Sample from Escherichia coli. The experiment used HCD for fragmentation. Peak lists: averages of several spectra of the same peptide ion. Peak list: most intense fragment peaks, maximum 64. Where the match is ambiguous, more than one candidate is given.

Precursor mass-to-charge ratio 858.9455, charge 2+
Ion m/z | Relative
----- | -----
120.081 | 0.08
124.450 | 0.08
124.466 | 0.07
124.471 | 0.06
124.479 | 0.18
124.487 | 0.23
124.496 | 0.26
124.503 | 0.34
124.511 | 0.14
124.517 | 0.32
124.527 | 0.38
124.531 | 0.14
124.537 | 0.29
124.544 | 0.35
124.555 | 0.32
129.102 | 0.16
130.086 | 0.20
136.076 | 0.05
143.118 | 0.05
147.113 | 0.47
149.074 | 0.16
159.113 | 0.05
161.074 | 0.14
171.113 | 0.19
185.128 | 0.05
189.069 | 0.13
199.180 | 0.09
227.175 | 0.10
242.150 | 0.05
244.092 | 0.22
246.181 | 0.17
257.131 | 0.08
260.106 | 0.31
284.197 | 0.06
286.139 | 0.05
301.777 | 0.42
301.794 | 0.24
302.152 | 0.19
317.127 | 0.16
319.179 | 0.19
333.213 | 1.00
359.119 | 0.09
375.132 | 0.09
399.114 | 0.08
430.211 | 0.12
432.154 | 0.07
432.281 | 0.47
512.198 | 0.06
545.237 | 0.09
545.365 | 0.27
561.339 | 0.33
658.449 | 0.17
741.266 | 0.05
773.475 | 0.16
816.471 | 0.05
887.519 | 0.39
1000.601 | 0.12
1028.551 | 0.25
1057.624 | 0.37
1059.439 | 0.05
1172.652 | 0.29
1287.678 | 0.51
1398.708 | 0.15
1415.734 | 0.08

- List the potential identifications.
  #1 LGMQDDGLNDLLVSVK (confident)

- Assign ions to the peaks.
  y1-H2O at 129.102, y1-NH3 at 130.086, a2 at 143.118, y1 at 147.113, internal GM-CO at 161.074, b2 at 171.113, internal GM at 189.069, internal LL-CO at 199.180, internal LL at 227.175, internal QD at 244.092, y2 at 246.181, internal MQ at 260.106, internal DGL at 286.139, b3 at 302.152, internal GMQ at 317.127, y3 at 333.213, internal QDD at 359.119, internal MQD at 375.132, b4 at 430.211, internal GMQD at 432.154, y4 at 432.281, b5 at 545.237, y5 at 545.365, y6 at 658.449, y7 at 773.475, y8 at 887.519, y9 at 1000.601, y10 at 1057.624, b10 at 1059.439, y11 at 1172.652, y12 at 1287.678, y13-NH3 at 1398.708, y13 at 1415.734

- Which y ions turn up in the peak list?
  y1, y2, y3, y4, y5, y6, y7, y8, y9, y10, y11, y12 and y13.

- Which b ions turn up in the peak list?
  b2, b3, b4, b5 and b10.